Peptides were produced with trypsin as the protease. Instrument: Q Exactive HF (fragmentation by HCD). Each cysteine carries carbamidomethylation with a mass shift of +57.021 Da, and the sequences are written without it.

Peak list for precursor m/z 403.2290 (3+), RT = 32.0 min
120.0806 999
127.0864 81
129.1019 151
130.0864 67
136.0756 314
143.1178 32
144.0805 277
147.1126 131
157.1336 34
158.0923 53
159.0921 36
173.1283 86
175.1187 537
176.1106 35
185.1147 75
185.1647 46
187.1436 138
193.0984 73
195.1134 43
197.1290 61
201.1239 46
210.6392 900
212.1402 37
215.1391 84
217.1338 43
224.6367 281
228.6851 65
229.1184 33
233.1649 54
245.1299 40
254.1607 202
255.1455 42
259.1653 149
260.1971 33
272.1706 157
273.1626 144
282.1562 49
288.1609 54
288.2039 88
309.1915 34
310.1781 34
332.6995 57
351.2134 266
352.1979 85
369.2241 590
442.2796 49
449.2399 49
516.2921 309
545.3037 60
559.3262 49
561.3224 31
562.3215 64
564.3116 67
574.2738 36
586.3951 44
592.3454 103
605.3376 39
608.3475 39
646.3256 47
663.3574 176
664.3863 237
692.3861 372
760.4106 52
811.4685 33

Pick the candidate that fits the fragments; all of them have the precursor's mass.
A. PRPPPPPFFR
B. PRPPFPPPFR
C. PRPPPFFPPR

Answer: C
b and y ions with a match: 8 for A, 8 for B and 13 for C.

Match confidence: 0.99
Peak identities:
* 120.0806 = F immonium
* 158.0923 = y(1)-NH3
* 175.1187 = y(1)
* 176.1106 = b(3)^2
* 185.1147 = y(3)^2
* 195.1134 = internal-PP
* 217.1338 = internal-PF-CO
* 224.6367 = b(4)^2
* 245.1299 = internal-PF
* 254.1607 = b(2)
* 255.1455 = y(2)-NH3
* 272.1706 = y(2)
* 273.1626 = b(5)^2
* 351.2134 = b(3)
* 352.1979 = y(3)-NH3
* 369.2241 = y(3)
* 516.2921 = y(4)
* 663.3574 = y(5)
* 692.3861 = b(6)
* 760.4106 = y(6)